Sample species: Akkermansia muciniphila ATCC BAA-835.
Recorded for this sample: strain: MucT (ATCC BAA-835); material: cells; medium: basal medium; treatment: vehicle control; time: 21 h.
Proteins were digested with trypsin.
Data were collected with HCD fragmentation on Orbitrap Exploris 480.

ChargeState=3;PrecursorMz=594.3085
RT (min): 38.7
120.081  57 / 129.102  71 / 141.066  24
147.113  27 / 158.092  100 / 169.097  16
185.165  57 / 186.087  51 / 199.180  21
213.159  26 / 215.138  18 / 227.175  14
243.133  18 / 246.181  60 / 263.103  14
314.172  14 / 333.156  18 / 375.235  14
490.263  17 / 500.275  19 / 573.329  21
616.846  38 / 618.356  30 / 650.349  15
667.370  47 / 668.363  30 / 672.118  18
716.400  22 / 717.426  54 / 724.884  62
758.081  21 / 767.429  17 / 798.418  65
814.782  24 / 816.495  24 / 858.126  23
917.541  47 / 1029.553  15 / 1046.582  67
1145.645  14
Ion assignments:
y3: 375.235
y4: 490.263
y5: 618.356
y6: 717.426
y7: 816.495
y8: 917.541
y9: 1046.582
y10: 1145.645
y10 2+: 573.329
y11 2+: 616.846
y12 2+: 667.370
y13 2+: 724.884
y14 2+: 798.418
b2: 186.087
b3: 333.156
y9-NH3: 1029.553
a2: 158.092
FD internal: 263.103
imm F: 120.081
Best match: NAFDTSVETVVKDSLR, probability 99%
Modified residues: none
Calculated monoisotopic mass: 1779.9003 Da
Intensity explained: 58%
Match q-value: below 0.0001
Protein match: Short-chain dehydrogenase/reductase SDR (Amuc_0363, B2UMZ6)
Location: 213-228
Neutral mass: 1779.904 Da
Residues the ladder does not order: N1-A2, S14-R16